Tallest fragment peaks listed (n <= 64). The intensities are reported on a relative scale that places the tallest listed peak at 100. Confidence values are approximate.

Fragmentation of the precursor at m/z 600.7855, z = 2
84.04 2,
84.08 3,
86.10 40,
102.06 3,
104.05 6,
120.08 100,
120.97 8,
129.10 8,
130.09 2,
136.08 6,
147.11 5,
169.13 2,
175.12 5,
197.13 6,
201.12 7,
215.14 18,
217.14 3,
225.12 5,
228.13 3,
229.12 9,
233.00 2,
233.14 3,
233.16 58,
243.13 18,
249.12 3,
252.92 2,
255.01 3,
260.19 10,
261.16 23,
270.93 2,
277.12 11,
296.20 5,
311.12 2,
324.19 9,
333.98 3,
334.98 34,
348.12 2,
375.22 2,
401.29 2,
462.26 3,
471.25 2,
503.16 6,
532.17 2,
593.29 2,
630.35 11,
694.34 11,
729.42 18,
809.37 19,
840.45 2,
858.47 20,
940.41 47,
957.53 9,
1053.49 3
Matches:
- FLMDTMSDLK (prob. 0.99)
Modifications: none | Molecular formula: C52H85N11O17S2 | Calculated monoisotopic mass: 1199.5566 Da | Mass error: -0.2 ppm | Bond coverage: 9 of 9 | From protein: Suppressor of glycerol defect protein 1 (SGD1, Q06132) | Organism: Saccharomyces cerevisiae | Observed mass: 1199.556 Da
Marked peaks:
84.04 2 (?),
84.08 3 (Imm-K-NH3),
86.10 40 (Imm-L/I),
102.06 3 (?),
104.05 6 (Imm-M),
120.08 100 (Imm-F),
120.97 8 (?),
129.10 8 (y1-H2O),
130.09 2 (y1-NH3),
136.08 6 (?),
147.11 5 (y1),
169.13 2 (?),
175.12 5 (?),
197.13 6 (?),
201.12 7 (internal-DL-CO),
215.14 18 (?),
217.14 3 (?),
225.12 5 (?),
228.13 3 (?),
229.12 9 (internal-DL),
233.00 2 (?),
233.14 3 (?),
233.16 58 (a2),
243.13 18 (?),
249.12 3 (?),
252.92 2 (?),
255.01 3 (?),
260.19 10 (y2),
261.16 23 (b2),
270.93 2 (?),
277.12 11 (?),
296.20 5 (?),
311.12 2 (?),
324.19 9 (?),
333.98 3 (?),
334.98 34 (?),
348.12 2 (internal-MDT),
375.22 2 (y3),
401.29 2 (?),
462.26 3 (y4),
471.25 2 (?),
503.16 6 (?),
532.17 2 (?),
593.29 2 (y5),
630.35 11 (?),
694.34 11 (y6),
729.42 18 (?),
809.37 19 (y7),
840.45 2 (?),
858.47 20 (?),
940.41 47 (y8),
957.53 9 (?),
1053.49 3 (y9)

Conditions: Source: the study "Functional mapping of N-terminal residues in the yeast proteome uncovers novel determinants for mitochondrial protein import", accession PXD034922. Source species: Saccharomyces cerevisiae. Experimental condition: strain: BY4741; material: cells; genotype: NAT3-protein A tagged; treatment: bait Nat3p (NatB); extract: IgG affinity purification of translating ribosomes (sel-TRAP). Digestion of the proteins employed trypsin. Fragmentation was carried out by HCD, with Q Exactive as the instrument.